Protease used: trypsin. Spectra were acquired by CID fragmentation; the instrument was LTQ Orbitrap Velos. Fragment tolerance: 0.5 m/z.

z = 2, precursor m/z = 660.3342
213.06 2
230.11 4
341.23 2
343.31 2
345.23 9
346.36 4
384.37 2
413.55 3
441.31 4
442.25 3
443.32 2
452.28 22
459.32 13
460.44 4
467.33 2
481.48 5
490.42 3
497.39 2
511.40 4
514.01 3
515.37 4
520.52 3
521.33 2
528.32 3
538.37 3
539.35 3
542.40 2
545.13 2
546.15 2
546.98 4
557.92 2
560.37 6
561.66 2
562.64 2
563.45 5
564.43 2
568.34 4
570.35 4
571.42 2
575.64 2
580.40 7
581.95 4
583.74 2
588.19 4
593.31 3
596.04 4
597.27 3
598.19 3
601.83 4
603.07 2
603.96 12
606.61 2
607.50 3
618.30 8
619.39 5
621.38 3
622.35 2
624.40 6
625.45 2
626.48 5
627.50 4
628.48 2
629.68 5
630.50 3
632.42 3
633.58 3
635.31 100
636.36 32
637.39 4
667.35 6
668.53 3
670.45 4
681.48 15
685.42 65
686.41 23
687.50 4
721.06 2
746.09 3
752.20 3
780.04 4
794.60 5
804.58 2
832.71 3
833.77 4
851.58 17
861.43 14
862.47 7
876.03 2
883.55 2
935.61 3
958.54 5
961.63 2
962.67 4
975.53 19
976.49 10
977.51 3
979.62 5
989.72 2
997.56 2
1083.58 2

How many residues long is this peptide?
11 residues.

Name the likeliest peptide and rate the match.
RYSLDPENPTK
Estimated confidence: confident, 99%
Alternatives: none

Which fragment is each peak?
345.23	y_3
459.32	y_4
685.42	y_6
635.31	b_5
861.43	b_7
975.53	b_8
441.31	y_4-H2O
570.35	y_5-H2O
667.35	y_6-H2O
618.30	b_5-NH3
958.54	b_8-NH3
460.44	y_4 isotope
636.36	b_5 isotope
668.53	y_6-H2O isotope
686.41	y_6 isotope
862.47	b_7 isotope
976.49	b_8 isotope

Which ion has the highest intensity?
m/z 635.31 corresponds to b_5, i.e. the first 5 residues (RYSLD), charge 1+.

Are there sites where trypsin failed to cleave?
The number of missed sites is 1: after R1.

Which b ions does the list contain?
b5, b7 and b8.